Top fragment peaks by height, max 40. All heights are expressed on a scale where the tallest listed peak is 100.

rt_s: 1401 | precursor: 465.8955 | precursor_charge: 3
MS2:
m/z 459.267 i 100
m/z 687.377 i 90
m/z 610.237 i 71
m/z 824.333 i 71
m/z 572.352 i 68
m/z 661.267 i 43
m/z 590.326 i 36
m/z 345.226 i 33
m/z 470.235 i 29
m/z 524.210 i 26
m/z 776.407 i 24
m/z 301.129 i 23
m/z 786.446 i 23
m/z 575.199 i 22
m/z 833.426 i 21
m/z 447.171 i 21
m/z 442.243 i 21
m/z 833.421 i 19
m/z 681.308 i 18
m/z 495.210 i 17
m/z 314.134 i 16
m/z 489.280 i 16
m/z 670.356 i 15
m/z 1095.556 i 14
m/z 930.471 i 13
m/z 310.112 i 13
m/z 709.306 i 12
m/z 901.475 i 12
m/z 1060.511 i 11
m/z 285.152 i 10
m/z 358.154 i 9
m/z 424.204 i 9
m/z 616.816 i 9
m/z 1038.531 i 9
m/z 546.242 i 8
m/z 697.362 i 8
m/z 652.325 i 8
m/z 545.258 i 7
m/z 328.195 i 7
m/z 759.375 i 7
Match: YHGHDVDLNGLR
Chance of being right: 99%
Formula: C60H90N20O19
Calculated mass: 1394.6691 Da
Precursor mass error: -3.2 ppm
Explained intensity: 66%
Neutral mass: 1394.665 Da
Explained peaks:
- 301.129: b2
- 310.112: GHD internal
- 328.195: y3-NH3
- 345.226: y3
- 358.154: b3
- 442.243: y4-NH3
- 447.171: HGHD internal
- 459.267: y4
- 495.210: b4
- 572.352: y5
- 610.237: b5
- 616.816: y11++
- 670.356: y6-NH3
- 681.308: a6
- 687.377: y6
- 709.306: b6
- 786.446: y7
- 824.333: b7
- 901.475: y8
- 1038.531: y9
- 1095.556: y10

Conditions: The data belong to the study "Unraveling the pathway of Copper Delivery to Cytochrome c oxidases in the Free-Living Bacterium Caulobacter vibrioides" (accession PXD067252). Organism: Caulobacter vibrioides NA1000. Recorded for this sample: strain: NA1000; material: whole cells. The proteins were cleaved with trypsin. Source instrument: timsTOF Pro.